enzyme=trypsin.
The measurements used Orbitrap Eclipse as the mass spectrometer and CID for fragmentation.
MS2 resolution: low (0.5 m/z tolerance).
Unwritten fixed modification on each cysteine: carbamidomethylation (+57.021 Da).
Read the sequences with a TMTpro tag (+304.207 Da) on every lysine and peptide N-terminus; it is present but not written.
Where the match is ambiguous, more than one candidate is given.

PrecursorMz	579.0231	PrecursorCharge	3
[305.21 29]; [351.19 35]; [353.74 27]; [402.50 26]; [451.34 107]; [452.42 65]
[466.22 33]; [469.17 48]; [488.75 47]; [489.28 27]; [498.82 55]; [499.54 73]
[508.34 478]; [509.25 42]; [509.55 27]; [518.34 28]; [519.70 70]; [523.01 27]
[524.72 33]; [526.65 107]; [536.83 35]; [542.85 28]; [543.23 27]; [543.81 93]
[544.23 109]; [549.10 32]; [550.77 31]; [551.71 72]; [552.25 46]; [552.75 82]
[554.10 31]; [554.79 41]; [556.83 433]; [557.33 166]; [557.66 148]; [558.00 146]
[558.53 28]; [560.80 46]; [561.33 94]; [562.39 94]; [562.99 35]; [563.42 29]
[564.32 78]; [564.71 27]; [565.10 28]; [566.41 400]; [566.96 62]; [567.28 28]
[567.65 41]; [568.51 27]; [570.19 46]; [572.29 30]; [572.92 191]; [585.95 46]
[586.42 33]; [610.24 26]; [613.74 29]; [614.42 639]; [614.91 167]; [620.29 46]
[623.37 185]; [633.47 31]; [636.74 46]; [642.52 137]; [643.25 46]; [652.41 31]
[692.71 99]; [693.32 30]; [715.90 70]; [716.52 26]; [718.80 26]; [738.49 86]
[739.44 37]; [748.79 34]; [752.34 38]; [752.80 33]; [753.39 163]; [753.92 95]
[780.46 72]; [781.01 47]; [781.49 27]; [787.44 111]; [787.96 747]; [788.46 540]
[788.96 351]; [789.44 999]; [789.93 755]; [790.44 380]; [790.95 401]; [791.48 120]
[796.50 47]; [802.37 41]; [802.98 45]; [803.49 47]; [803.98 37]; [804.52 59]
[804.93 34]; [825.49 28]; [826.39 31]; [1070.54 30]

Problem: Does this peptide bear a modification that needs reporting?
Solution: Negative.

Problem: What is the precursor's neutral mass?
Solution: Multiplying (m/z − 1.00728) by 3 gives a neutral mass of 1734.047 Da.

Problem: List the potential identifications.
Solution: FLKDDGK (98%)

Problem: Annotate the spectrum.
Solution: b5++ (614.42), y2 (508.34), b4++ (556.83), y3 (623.37), y6++ (642.52), y1 (451.34), y4 (738.49), y2 isotope (509.25), y4 isotope (739.44)

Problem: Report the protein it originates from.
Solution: Vitamin B12-dependent ribonucleotide reductase (KY5_5933, A0A291QGW1), residues 387 to 393.